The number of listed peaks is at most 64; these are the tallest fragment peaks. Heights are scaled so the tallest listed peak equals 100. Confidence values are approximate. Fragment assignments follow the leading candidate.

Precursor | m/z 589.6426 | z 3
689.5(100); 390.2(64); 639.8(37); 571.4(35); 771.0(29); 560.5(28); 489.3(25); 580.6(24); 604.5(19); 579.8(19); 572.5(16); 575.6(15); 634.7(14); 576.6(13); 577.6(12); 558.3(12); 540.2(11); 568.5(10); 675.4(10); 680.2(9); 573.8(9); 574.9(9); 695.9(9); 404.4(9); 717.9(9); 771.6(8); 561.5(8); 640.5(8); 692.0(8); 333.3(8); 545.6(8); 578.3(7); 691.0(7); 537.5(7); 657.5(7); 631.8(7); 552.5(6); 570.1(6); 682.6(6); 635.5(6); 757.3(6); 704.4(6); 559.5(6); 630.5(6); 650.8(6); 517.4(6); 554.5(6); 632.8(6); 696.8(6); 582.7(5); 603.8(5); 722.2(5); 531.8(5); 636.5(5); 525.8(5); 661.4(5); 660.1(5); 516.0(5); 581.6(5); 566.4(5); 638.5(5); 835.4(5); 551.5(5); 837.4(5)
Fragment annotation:
ion	m/z
y3 +ASR	333.3
y5 +VG	489.3
y6 +A	560.5
y9 +M[Oxidation]GA	835.4
y12^2 +ADK	575.6
y15^2 +YDL	771.0
b11^2	604.5
b12^2 +A	639.8
b14^2 +VG	717.9
y4 or b3	390.2
y11^2 or b9^2	540.2
y6 M+1	561.5
Best candidate: LLYDLADKM[Oxidation]GAAVGASR (99%)
Calculated monoisotopic mass: 1765.9033 Da | Mass error: +1.5 ppm | Intensity explained: 33% | Source protein: Electron transfer flavoprotein subunit alpha (A0A8W8HS69) | Protein positions: 235-251 | Species: Magallana gigas | Order not shown by the fragments: Y3-L5, A6-K8, M9-A11, V13-G14, A15-R17

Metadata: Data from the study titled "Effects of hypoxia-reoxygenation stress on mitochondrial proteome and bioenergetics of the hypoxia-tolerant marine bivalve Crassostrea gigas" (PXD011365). The sample is from Magallana gigas. The sample: material: gill mitochondria. Digestion of the proteins employed trypsin. Fragmentation technique: CID. Fragment tolerance: 0.5 m/z.